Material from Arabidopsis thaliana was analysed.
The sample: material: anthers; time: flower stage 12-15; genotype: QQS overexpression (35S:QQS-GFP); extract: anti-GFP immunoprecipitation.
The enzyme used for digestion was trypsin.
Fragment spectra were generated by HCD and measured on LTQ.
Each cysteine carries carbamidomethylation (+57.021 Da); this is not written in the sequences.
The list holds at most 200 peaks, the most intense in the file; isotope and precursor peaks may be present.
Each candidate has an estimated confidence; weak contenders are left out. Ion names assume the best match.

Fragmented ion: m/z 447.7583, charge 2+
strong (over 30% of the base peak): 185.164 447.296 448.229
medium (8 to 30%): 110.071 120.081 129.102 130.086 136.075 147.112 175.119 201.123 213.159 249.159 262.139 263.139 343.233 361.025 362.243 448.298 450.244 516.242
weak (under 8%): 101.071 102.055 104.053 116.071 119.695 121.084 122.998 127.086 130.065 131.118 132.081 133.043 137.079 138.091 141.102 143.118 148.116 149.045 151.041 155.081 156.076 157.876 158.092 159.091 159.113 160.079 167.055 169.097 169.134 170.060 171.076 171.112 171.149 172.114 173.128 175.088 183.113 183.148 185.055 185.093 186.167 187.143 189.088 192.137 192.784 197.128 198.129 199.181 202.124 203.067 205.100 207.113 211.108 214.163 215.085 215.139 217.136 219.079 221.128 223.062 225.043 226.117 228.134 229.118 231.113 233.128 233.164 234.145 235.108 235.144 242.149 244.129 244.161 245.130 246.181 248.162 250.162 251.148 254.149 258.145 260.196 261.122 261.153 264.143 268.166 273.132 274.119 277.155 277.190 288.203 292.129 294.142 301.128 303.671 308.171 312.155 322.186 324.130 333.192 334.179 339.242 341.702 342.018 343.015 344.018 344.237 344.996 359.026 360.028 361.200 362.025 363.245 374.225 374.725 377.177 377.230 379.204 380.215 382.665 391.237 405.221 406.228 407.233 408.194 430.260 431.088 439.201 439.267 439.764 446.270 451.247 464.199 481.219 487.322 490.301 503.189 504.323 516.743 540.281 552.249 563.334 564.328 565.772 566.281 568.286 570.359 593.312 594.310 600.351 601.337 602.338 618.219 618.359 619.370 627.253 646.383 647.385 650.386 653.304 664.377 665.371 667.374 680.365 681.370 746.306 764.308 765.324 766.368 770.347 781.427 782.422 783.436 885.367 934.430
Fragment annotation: 101.071 immonium Q | 120.081 immonium F | 121.084 immonium F iso1 | 129.102 y1-H2O | 130.086 y1-NH3 | 136.075 immonium Y | 137.079 immonium Y iso1 | 147.112 y1 | 148.116 y1 iso1 | 246.181 y2 | 249.159 a2 | 250.162 a2 iso1 | 277.155 b2 | 343.233 y3 | 344.237 y3 iso1 | 490.301 y4 | 601.337 y5-NH3 | 602.338 y5-NH3 iso1 | 618.359 y5 | 781.427 y6
ID: LYQFPVK (99%)
Calculated mass: 893.5011 Da
Matched intensity: 20%
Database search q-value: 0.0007
Neutral mass: 893.502 Da
Stretches of unproven order: none